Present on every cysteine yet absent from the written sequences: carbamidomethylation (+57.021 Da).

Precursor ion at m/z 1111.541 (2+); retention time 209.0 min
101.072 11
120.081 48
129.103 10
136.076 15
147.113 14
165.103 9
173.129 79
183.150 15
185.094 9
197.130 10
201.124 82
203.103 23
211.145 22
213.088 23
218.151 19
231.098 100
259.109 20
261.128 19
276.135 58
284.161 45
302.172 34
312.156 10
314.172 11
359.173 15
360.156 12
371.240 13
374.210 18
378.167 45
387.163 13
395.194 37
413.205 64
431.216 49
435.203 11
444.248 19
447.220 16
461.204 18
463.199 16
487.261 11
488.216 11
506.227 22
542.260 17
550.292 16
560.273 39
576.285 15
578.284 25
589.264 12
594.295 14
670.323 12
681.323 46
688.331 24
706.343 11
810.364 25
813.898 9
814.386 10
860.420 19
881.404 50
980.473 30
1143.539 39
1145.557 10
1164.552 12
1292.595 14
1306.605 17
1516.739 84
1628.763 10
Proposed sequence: TVTEFQPLYYVAESFNDAK, very high
Mods: none; Cleavages seen: 15 of 18; Source protein: Phenylalanine-4-hydroxylase (PAH, P00439); Organism: Homo sapiens; Precursor neutral mass: 2221.067 Da
Labelled peaks: 147.113 is y_1; 218.151 is y_2; 447.220 is y_4; 594.295 is y_5; 681.323 is y_6; 810.364 is y_7; 881.404 is y_8; 980.473 is y_9; 1143.539 is y_10; 1306.605 is y_11; 1516.739 is y_13; 201.124 is b_2; 302.172 is b_3; 431.216 is b_4; 578.284 is b_5; 706.343 is b_6; 129.103 is y_1-H2O; 576.285 is y_5-H2O; 813.898 is y_14-H2O++; 814.386 is y_14-NH3++; 284.161 is b_3-H2O; 413.205 is b_4-H2O; 560.273 is b_5-H2O; 688.331 is b_6-H2O; 173.129 is a_2; 550.292 is a_5; 183.150 is int. PL-CO; 203.103 is int. TE-CO; 211.145 is int. PL; 213.088 is int. TE-H2O; 231.098 is int. TE; 276.135 is int. FQ; 360.156 is int. TEF-H2O; 374.210 is int. PLY; 378.167 is int. TEF; 506.227 is int. TEFQ; 101.072 is immonium Q; 120.081 is immonium F; 136.076 is immonium Y

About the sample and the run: Sample species: Homo sapiens. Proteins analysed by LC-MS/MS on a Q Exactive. Experimental condition: method: Q Exactive, LC-MS/MS. Fragmentation by HCD.